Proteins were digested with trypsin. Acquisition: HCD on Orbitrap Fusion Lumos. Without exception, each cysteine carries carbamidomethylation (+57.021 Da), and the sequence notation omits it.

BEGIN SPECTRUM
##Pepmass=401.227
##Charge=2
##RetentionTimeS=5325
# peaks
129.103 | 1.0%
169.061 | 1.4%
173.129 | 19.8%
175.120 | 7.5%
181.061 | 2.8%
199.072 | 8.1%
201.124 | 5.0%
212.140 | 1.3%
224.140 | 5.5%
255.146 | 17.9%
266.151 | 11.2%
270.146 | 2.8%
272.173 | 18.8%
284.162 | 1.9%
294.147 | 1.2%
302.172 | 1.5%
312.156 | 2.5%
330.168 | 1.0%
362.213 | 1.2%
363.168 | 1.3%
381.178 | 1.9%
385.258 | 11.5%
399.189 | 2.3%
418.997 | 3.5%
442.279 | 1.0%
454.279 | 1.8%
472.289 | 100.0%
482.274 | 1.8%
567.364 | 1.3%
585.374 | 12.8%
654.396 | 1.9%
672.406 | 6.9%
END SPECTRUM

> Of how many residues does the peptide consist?
It has 7 residues.

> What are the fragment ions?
{"y1": 175.120, "y2": 272.173, "y3": 385.258, "y4": 472.289, "y5": 585.374, "y6": 672.406, "b3": 330.168, "y2-NH3": 255.146, "y4-H2O": 454.279, "y5-H2O": 567.364, "y6-H2O": 654.396, "b2-H2O": 199.072, "b3-H2O": 312.156, "b4-H2O": 399.189, "a3": 302.172, "internal SL-CO": 173.129, "internal SL": 201.124}

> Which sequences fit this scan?
1) [+42.0106]-SSLSIPR [almost certain]

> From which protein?
Phosphoethanolamine N-methyltransferase 2 (pmt-2, Q22993), residues 2 to 8.

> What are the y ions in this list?
y1, y2, y3, y4, y5 and y6.

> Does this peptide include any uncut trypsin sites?
None were missed.